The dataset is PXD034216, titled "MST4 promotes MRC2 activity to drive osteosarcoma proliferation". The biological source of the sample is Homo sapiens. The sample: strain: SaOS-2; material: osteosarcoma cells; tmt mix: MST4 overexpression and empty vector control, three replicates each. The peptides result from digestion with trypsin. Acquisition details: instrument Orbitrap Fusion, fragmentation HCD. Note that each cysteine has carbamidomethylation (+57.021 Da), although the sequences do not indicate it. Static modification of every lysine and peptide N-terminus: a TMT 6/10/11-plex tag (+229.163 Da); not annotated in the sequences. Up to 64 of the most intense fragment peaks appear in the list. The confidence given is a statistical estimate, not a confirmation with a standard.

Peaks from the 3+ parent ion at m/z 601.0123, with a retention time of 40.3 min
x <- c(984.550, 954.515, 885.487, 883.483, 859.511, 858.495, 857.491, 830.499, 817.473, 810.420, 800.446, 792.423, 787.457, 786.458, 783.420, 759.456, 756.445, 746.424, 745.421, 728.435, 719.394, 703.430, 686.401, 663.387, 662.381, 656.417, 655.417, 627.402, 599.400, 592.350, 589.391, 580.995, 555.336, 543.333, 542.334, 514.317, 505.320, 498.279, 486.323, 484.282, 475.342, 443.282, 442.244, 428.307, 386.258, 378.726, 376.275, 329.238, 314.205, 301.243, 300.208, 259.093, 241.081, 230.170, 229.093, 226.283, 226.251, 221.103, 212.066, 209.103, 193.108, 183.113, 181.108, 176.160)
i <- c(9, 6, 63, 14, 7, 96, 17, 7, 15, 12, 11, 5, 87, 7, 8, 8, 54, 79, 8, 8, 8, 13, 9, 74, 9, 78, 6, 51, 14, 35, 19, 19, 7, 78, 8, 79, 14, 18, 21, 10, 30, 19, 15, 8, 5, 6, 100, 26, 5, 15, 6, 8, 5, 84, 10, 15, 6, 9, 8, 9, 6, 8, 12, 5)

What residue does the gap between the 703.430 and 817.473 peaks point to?
Observed 114.043, residue mass 114.043, matched to asparagine (N).

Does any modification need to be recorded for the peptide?
No, there is none to report.

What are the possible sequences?
VNAIEEVNNNVK (prob. 0.99)

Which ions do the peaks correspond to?
mz,ion
376.275,y1
230.170,whole tag
514.317,b3
885.487,b6
756.445,b5
627.402,b4
475.342,y2
329.238,b1
486.323,a3
443.282,b2
589.391,y3
857.491,a6
301.243,a1
817.473,y5
703.430,y4
800.446,y5-NH3
984.550,b7
686.401,y4-NH3